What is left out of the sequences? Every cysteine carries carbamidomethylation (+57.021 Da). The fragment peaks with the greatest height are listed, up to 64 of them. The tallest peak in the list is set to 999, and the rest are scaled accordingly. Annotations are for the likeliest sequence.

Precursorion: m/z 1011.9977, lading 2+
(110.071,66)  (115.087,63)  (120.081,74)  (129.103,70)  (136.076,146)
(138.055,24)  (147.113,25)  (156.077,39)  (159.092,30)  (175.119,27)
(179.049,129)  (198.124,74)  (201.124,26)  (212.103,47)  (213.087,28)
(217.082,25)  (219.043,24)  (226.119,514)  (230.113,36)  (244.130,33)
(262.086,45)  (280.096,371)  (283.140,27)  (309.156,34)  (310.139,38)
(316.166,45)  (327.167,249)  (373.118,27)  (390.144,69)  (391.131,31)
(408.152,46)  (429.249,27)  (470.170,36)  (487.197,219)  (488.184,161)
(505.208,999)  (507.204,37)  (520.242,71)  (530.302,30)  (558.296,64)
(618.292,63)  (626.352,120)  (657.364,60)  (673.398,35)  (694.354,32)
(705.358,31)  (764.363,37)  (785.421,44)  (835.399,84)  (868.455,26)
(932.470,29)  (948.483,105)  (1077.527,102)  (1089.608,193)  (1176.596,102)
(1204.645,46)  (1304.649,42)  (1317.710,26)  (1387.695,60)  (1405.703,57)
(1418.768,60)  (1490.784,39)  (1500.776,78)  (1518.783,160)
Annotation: y(1)+ (179.05) | y(2)+ (280.10) | y(3)+ (408.15) | y(4)+ (505.21) | y(5)+ (618.29) | b(2)+ (244.13) | b(4)+ (520.24) | b(6)+ (764.36) | b(7)+ (835.40) | b(8)+ (948.48) | b(9)+ (1077.53) | b(10)+ (1176.60) | b(11)+ (1304.65) | b(12)+ (1405.70) | b(13)+ (1518.78) | y(2)-H2O+ (262.09) | y(3)-H2O+ (390.14) | y(3)-NH3+ (391.13) | y(4)-H2O+ (487.20) | y(4)-NH3+ (488.18) | b(2)-H2O+ (226.12) | b(12)-H2O+ (1387.70) | b(12)-H2O++ (694.35) | b(13)-H2O+ (1500.78) | a(13)+ (1490.78) | QT-H2O internal (212.10) | QT internal (230.11) | PQT-H2O internal (309.16) | PFA internal (316.17) | PQT internal (327.17) | PFAL internal (429.25) | PFALE internal (558.30) | PFALEV internal (657.36) | immonium F (120.08)
Peptide call: KDEFPFALEVQTLPQTC, probability 0.99
Theoretical neutral mass: 2021.9768 Da
Cleavages seen: 13 of 16
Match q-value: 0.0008
From protein: Alpha-2-macroglobulin (A2M, Q7SIH1)
Position in protein: 1373-1389
Precursor neutral mass: 2021.981 Da
Cleavage: one end was not made by the enzyme

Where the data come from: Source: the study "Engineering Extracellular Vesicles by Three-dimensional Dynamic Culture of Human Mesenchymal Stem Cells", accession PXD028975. Material from Homo sapiens was analysed. Sample details: strain: primary bone marrow mesenchymal stem cells; material: extracellular vesicles from conditioned medium; treatment: 3D dynamic aggregate culture; medium: alpha-MEM with 10% EV-depleted fetal bovine serum; extract: PEG precipitation, S-trap digest, high pH reversed-phase fractionation. The digestion used trypsin. Instrument: Q Exactive HF.